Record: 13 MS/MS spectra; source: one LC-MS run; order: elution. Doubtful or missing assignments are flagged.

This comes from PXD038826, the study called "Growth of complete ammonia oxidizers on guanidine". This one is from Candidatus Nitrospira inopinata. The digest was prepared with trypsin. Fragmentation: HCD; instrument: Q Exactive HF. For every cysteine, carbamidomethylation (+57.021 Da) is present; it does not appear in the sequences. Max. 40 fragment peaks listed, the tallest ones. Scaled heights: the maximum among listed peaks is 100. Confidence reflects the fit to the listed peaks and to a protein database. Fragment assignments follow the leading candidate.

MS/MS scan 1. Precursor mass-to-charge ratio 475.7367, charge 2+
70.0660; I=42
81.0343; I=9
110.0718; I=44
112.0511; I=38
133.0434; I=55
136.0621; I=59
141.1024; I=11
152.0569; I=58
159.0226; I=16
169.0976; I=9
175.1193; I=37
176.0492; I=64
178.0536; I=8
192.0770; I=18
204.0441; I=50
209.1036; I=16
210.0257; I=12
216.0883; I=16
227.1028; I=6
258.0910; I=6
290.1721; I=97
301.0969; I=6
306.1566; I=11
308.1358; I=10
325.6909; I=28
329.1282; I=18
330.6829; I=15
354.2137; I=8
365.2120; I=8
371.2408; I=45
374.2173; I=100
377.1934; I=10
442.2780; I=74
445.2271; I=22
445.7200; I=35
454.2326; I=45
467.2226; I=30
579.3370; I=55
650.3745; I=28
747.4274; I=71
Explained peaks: 175.1193: y1; 371.2408: y3; 442.2780: y4; 579.3370: y5; 290.1721: y5++; 650.3745: y6; 325.6909: y6++; 747.4274: y7; 374.2173: y7++; 204.0441: b1; 301.0969: b2; 354.2137: y3-NH3; 176.0492: a1; 467.2226: prec-NH3++; 141.1024: int(PA-CO); 169.0976: int(PA); 209.1036: int(AH); 306.1566: int(PAH); 377.1934: int(PAHA); 70.0660: immonium P; 110.0718: immonium H; 133.0434: immonium C(cam)
Likeliest peptide: (carb)-CPAHAPVR
Confidence: probable
Explained intensity: 69% | Bond coverage: 6 of 7 | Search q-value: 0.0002 | Taxon: Candidatus Nitrospira

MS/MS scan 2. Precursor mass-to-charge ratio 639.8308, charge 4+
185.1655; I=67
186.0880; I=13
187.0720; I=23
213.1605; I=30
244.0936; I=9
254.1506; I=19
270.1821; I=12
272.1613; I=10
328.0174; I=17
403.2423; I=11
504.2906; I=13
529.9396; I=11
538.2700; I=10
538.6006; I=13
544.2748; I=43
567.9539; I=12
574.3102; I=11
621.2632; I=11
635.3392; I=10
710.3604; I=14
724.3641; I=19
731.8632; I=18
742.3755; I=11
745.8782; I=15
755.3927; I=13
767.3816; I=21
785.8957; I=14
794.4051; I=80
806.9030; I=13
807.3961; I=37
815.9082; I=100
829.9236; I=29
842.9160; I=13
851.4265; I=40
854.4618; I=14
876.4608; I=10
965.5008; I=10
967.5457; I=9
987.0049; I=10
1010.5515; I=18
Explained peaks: 403.2423: y3; 504.2906: y4; 755.3927: y6; 854.4618: y7; 1010.5515: y9; 574.3102: y10++; 731.8632: y13++; 767.3816: y14++; 815.9082: y15++; 544.2748: y15+++; 851.4265: y16++; 567.9539: y16+++; 987.0049: y19++; 213.1605: b2; 270.1821: b3; 742.3755: b8; 806.9030: y15-H2O++; 807.3961: y15-NH3++; 724.3641: b8-H2O; 842.9160: b18-H2O++; 185.1655: a2; 186.0880: int(GQ); 187.0720: int(GE); 244.0936: int(GEG); 254.1506: int(GTI-H2O); 272.1613: int(GTI); 621.2632: int(PAGEEH)
Likeliest peptide: VLGEGQGTIAPAGEEHGVVNHTGK(carb)R
Confidence: probable
Explained intensity: 72% | Bond coverage: 14 of 24 | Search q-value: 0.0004 | Taxon: Candidatus Nitrospira

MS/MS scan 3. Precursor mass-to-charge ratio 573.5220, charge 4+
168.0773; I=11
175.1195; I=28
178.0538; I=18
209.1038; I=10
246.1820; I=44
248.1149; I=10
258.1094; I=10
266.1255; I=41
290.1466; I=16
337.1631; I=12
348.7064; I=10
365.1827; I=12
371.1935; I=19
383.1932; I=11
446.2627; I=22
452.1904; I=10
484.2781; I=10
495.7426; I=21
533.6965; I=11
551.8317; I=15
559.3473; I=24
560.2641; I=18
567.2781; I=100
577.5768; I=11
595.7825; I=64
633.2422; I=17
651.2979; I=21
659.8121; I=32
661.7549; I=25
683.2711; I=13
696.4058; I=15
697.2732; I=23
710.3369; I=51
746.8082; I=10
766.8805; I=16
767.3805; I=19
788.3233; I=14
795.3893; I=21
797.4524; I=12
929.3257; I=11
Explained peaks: 246.1820: y2; 446.2627: y4; 559.3473: y5; 696.4058: y6; 348.7064: y6++; 797.4524: y7; 484.2781: y9++; 266.1255: b3; 337.1631: b4; 452.1904: b5; 929.3257: b9; 533.6965: b10++; 633.2422: b12++; 661.7549: b13++; 697.2732: b14++; 746.8082: b15++; 577.5768: b17+++; 795.3893: y15-NH3++; 248.1149: b3-H2O; 788.3233: b16-H2O++; 209.1038: int(HA); 258.1094: int(ADA)
Likeliest peptide: AGHADACMDHAQGAVTHLAEVK isolated at M+2
Confidence: secure
Explained intensity: 44% | Bond coverage: 13 of 21 | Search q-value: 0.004 | Taxon: Candidatus Nitrospira

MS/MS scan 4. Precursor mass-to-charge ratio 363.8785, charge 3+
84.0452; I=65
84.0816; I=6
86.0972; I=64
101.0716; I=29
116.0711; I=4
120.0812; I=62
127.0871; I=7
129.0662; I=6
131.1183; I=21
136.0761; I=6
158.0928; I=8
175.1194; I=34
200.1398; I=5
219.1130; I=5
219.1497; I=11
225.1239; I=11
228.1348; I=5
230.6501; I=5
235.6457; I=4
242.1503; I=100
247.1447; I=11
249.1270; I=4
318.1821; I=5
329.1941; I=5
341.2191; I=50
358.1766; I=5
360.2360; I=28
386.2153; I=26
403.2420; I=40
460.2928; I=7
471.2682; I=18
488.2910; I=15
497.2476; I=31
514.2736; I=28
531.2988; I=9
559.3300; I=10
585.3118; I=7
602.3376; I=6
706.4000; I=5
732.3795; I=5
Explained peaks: 175.1194: y1; 403.2420: y3; 531.2988: y4; 602.3376: y5; 242.1503: b2; 341.2191: b3; 488.2910: b4; 559.3300: b5; 158.0928: y1-NH3; 329.1941: y2-NH3; 386.2153: y3-NH3; 514.2736: y4-NH3; 585.3118: y5-NH3; 732.3795: y6-NH3; 225.1239: b2-NH3; 460.2928: a4; 200.1398: int(QV-CO); 219.1130: int(FA); 219.1497: int(VF-CO); 228.1348: int(QV); 247.1447: int(VF); 318.1821: int(VFA); 84.0452: immonium Q-NH3; 86.0972: immonium L/I; 101.0716: immonium Q; 120.0812: immonium F
Likeliest peptide: LQVFAQGK(carb)R
Confidence: probable
Explained intensity: 81% | Bond coverage: 6 of 8 | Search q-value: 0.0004 | Taxon: Candidatus Nitrospira

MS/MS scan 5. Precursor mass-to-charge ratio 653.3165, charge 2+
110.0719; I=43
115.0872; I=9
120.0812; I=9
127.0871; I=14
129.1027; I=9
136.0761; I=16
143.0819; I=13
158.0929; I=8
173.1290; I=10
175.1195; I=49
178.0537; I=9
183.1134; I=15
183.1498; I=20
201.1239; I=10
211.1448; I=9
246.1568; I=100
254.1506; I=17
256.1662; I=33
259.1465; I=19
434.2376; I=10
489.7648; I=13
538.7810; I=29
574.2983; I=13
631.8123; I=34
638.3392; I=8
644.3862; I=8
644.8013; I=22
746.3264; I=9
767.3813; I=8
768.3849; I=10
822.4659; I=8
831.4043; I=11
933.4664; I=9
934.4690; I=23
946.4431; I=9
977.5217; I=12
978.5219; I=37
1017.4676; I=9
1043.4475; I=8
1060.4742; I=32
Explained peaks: 175.1195: y1; 246.1568: y2; 538.7810: y9++; 1060.4742: b9; 158.0929: y1-NH3; 746.3264: y6-NH3; 946.4431: y8-NH3; 1043.4475: b9-NH3; 644.8013: prec-NH3++
Likeliest peptide: (carb)-ADLSIMDRDAR
Confidence: outside chance

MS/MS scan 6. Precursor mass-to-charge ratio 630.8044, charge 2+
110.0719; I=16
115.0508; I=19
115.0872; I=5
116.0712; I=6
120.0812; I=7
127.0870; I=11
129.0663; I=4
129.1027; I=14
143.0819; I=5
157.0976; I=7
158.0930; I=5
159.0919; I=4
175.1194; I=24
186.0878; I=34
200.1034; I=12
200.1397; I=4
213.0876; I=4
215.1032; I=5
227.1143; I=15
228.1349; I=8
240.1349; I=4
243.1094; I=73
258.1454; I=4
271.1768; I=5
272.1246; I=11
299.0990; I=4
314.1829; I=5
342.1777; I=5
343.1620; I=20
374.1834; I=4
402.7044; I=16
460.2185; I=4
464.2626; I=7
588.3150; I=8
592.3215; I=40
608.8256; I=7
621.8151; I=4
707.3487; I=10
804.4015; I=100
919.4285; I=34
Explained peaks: 175.1194: y1; 464.2626: y4; 592.3215: y6; 707.3487: y7; 804.4015: y8; 402.7044: y8++; 919.4285: y9; 460.2185: y9++; 115.0508: b1; 186.0878: b2; 243.1094: b3; 342.1777: b4; 158.0930: a2; 314.1829: a4; 115.0872: int(AA-CO); 129.0663: int(AG); 129.1027: int(GV-CO); 143.0819: int(AA); 157.0976: int(GV); 200.1034: int(GAA); 213.0876: int(DP); 215.1032: int(VD); 228.1349: int(AGV); 272.1246: int(GVD); 343.1620: int(AGVD); 120.0812: immonium F
Likeliest peptide: (carb)-AAGVDPDGAAAFR
Confidence: probable
Explained intensity: 83% | Bond coverage: 9 of 12 | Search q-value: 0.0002 | Taxon: Candidatus Nitrospira

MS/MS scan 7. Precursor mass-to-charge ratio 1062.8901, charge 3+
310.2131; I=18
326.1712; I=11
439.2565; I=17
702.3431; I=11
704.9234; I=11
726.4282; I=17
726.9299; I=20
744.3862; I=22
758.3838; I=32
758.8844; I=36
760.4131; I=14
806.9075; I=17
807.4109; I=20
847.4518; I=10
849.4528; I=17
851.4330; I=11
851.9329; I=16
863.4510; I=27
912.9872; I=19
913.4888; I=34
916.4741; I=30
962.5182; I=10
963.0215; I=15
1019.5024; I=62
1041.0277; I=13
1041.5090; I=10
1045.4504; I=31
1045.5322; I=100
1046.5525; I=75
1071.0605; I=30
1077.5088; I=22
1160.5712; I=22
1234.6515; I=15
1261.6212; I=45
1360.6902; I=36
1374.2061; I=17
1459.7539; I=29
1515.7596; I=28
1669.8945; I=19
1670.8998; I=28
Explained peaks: 760.4131: y7; 847.4518: y8; 1160.5712: y11; 1261.6212: y12; 1360.6902: y13; 1459.7539: y14; 1669.8945: y16; 439.2565: b4; 1234.6515: b12; 1515.7596: b15; 758.3838: b15++; 806.9075: b16++; 863.4510: b17++; 912.9872: b18++; 962.5182: b19++; 310.2131: int(PIV); 326.1712: int(PID); 758.8844: b15++ isotope; 807.4109: b16++ isotope; 913.4888: b18++ isotope; 963.0215: b19++ isotope; 1670.8998: y16 isotope
Likeliest peptide: IPIDPAIREGGDSGHPIVVTDPTSPQAAAFR isolated at M+2
Confidence: probable
Explained intensity: 49% | Bond coverage: 10 of 30 | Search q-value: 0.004 | Taxon: Candidatus Nitrospira

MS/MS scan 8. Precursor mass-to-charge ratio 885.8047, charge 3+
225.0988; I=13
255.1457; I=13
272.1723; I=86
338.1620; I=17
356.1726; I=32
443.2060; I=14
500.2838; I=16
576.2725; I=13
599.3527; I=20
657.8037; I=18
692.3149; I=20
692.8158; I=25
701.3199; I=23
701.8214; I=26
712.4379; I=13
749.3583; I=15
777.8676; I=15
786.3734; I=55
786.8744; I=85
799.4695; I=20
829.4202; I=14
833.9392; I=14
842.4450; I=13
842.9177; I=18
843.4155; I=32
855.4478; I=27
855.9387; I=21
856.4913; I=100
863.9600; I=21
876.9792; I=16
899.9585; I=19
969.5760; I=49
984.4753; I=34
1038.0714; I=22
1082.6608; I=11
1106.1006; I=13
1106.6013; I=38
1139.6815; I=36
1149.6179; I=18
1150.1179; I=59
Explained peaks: 272.1723: y2; 500.2838: y4; 599.3527: y5; 712.4379: y6; 799.4695: y7; 856.4913: y8; 969.5760: y9; 1082.6608: y10; 1139.6815: y11; 1106.1006: y20++; 1149.6179: y21++; 356.1726: b3; 443.2060: b4; 576.2725: b10++; 657.8037: b11++; 701.3199: b12++; 786.3734: b14++; 842.9177: b15++; 255.1457: y2-NH3; 338.1620: b3-H2O; 692.3149: b12-H2O++; 777.8676: b14-NH3++; 225.0988: int(HS); 692.8158: b12-H2O++ isotope; 701.8214: b12++ isotope; 786.8744: b14++ isotope; 843.4155: b15++ isotope; 1106.6013: y20++ isotope; 1150.1179: y21++ isotope
Likeliest peptide: AFHSHATRDQYSLGLLGSLVVEPR isolated at M+2
Confidence: secure
Explained intensity: 81% | Bond coverage: 14 of 23 | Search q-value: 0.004 | Taxon: Candidatus Nitrospira

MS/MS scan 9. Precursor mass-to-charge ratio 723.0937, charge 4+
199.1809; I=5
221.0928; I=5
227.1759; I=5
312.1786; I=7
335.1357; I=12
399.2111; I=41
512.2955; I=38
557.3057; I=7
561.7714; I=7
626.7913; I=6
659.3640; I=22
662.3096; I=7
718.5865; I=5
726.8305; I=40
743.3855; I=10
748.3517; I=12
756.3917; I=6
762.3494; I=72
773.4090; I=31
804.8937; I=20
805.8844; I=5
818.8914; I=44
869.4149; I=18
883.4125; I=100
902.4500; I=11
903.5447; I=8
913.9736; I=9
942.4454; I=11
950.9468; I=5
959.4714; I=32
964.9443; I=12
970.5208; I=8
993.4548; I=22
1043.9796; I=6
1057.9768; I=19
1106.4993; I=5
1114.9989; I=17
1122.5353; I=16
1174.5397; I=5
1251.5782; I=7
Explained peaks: 312.1786: y2; 399.2111: y3; 512.2955: y4; 659.3640: y5; 773.4090: y6; 902.4500: y7; 959.4714: y8; 1122.5353: y9; 561.7714: y9++; 1251.5782: y10; 626.7913: b10++; 662.3096: b11++; 726.8305: b12++; 762.3494: b13++; 818.8914: b14++; 883.4125: b15++; 964.9443: b16++; 993.4548: b17++; 1057.9768: b18++; 1114.9989: b19++; 942.4454: y8-NH3; 1106.4993: b9-NH3; 221.0928: int(YG)
Likeliest peptide: SGRYENYRPEAEAIEYGENFISHR isolated at M+2
Confidence: secure
Explained intensity: 80% | Bond coverage: 13 of 23 | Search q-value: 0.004 | Taxon: Candidatus Nitrospira

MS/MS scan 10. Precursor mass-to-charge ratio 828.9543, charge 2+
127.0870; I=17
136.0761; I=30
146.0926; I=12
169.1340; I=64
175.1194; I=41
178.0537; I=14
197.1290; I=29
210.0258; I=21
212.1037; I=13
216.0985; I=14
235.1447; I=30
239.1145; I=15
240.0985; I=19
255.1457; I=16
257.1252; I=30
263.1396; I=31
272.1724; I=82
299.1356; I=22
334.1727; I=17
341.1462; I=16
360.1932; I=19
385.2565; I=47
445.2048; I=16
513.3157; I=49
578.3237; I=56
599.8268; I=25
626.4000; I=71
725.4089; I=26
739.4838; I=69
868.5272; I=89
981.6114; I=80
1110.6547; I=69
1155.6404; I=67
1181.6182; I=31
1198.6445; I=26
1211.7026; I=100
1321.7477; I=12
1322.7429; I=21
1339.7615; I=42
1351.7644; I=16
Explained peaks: 175.1194: y1; 272.1724: y2; 385.2565: y3; 513.3157: y4; 626.4000: y5; 739.4838: y6; 868.5272: y7; 981.6114: y8; 1110.6547: y9; 1211.7026: y10; 1339.7615: y11; 445.2048: b4; 255.1457: y2-NH3; 1321.7477: y11-H2O; 1322.7429: y11-NH3; 725.4089: y12-H2O++; 299.1356: b3-H2O; 216.0985: int(SQ); 257.1252: int(QQ)
Likeliest peptide: TSQQTELEILQLPR isolated at M+1
Confidence: secure
Explained intensity: 61% | Bond coverage: 11 of 13 | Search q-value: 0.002 | Taxon: Candidatus Nitrospira

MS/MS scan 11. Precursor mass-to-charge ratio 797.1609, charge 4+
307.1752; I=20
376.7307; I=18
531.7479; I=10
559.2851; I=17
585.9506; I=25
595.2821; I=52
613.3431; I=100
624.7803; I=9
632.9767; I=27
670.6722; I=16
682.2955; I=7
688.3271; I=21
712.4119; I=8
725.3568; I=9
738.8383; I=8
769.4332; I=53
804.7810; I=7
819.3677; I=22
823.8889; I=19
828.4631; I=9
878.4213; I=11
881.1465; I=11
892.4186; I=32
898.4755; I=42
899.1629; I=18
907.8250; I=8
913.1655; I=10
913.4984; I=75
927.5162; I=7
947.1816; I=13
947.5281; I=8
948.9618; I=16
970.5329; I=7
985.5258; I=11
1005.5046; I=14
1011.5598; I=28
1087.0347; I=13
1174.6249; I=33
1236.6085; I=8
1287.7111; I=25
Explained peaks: 613.3431: y5; 307.1752: y5++; 712.4119: y6; 769.4332: y7; 898.4755: y8; 1011.5598: y9; 1174.6249: y10; 1287.7111: y11; 559.2851: b5; 688.3271: b6; 819.3677: b7; 531.7479: b9++; 624.7803: b11++; 682.2955: b12++; 738.8383: b13++; 823.8889: b15++; 892.4186: b16++; 595.2821: b16+++; 948.9618: b17++; 632.9767: b17+++; 1005.5046: b18++; 670.6722: b18+++; 1087.0347: b19++; 1236.6085: b22++
Likeliest peptide: SRSIDEMKDADDLIGHILYLEGVPNVQR isolated at M+2
Confidence: secure
Explained intensity: 71% | Bond coverage: 16 of 27 | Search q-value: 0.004 | Taxon: Candidatus Nitrospira

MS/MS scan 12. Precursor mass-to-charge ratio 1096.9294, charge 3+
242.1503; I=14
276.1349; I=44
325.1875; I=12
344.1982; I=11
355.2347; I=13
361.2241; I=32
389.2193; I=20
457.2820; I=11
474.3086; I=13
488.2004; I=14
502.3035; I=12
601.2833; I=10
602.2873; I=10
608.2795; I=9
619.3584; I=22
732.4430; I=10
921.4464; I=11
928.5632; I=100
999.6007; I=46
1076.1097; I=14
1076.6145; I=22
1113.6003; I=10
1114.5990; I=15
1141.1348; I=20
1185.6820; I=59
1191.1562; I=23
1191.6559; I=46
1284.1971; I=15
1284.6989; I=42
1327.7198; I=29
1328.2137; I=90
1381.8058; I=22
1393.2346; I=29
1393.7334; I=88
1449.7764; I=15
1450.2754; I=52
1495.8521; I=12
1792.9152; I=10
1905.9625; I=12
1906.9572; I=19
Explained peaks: 619.3584: y5; 732.4430: y6; 928.5632: y8; 999.6007: y9; 1185.6820: y10; 1381.8058: y12; 1495.8521: y13; 1076.1097: y19++; 1191.1562: y21++; 1284.1971: y22++; 1327.7198: y23++; 1393.2346: y24++; 1449.7764: y25++; 276.1349: b3; 389.2193: b4; 502.3035: b5; 1905.9625: b17; 361.2241: a4; 474.3086: a5; 242.1503: int(AGL); 325.1875: int(INP); 344.1982: int(PVF); 355.2347: int(AGLL); 457.2820: int(LPVF); 1076.6145: y19++ isotope; 1191.6559: y21++ isotope; 1284.6989: y22++ isotope; 1328.2137: y23++ isotope; 1393.7334: y24++ isotope; 1450.2754: y25++ isotope; 1906.9572: b17 isotope
Likeliest peptide: FAGLLMSWTESGERLINPVWAPVLPVFTR isolated at M+2
Confidence: secure
Explained intensity: 90% | Bond coverage: 14 of 28 | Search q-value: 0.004 | Taxon: Candidatus Nitrospira

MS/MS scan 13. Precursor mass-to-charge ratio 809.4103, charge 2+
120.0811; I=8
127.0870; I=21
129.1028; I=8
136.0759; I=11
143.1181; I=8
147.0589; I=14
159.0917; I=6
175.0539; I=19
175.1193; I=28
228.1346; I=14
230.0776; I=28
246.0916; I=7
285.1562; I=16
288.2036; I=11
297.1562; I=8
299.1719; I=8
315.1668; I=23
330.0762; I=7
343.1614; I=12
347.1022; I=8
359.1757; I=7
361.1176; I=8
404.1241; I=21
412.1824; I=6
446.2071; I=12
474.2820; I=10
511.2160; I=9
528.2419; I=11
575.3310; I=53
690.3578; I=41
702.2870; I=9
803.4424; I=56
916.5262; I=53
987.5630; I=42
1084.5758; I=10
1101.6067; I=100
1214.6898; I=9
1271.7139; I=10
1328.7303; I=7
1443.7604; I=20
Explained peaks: 175.1193: y1; 288.2036: y2; 474.2820: y3; 575.3310: y4; 690.3578: y5; 803.4424: y6; 916.5262: y7; 987.5630: y8; 1101.6067: y9; 1214.6898: y10; 1271.7139: y11; 1328.7303: y12; 347.1022: b3; 404.1241: b4; 702.2870: b7; 1084.5758: y9-NH3; 330.0762: b3-NH3; 228.1346: int(IN); 285.1562: int(GIN); 299.1719: int(INA); 159.0917: immonium W
Likeliest peptide: (fo)-M(ox)NGGINALLDTWIR
Confidence: probable
Explained intensity: 68% | Bond coverage: 12 of 13 | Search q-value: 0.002 | Taxon: Candidatus Nitrospira